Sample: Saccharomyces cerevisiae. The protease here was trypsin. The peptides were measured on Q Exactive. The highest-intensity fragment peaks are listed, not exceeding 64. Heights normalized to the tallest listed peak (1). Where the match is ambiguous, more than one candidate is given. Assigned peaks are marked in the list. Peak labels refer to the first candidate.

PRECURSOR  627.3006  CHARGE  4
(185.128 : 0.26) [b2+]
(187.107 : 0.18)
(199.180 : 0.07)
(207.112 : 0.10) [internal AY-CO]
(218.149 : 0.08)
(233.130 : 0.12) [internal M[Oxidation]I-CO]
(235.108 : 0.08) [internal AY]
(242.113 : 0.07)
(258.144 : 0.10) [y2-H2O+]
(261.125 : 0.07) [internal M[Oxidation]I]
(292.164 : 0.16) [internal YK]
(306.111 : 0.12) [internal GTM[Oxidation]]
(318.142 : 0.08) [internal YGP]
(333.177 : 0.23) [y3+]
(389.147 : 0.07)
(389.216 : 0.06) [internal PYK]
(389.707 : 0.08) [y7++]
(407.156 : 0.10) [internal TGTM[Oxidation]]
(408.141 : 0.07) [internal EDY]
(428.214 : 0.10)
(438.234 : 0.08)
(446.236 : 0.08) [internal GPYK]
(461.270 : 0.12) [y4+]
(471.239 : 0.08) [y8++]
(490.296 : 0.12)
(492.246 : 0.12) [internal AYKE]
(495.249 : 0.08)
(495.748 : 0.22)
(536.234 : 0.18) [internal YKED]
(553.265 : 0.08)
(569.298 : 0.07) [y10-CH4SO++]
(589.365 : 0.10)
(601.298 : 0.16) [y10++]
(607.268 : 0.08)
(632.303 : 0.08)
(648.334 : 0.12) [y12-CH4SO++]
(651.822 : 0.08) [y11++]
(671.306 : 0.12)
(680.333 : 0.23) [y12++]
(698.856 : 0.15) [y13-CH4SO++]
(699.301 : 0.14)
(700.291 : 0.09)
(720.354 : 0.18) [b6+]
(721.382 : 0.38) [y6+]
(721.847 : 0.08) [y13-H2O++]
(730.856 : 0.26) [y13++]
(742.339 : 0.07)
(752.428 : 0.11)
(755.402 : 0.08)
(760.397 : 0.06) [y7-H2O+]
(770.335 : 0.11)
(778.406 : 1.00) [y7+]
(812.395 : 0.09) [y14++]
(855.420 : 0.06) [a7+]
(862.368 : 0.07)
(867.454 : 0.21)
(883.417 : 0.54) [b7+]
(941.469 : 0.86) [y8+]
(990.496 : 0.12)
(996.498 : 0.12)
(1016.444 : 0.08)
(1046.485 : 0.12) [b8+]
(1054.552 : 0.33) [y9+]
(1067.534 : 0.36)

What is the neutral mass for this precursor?
It comes to 2505.173 Da, via (m/z − 1.00728) × 4.

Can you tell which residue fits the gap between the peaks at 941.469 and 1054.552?
Peak-to-peak difference 113.083; matches leucine or isoleucine (L/I), residue mass 113.084.

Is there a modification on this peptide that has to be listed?
Affirmative: oxidation on M12.

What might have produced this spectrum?
* IAYKEDYYTGTM[Oxidation]IYGPYKGEK (99%)

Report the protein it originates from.
Leucine--tRNA ligase, cytoplasmic (CDC60, P26637), residues 482 to 502.

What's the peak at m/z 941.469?
The signal at m/z 941.469 corresponds to y8+, namely the last 8 residues (YGPYKGEK), charge 1+.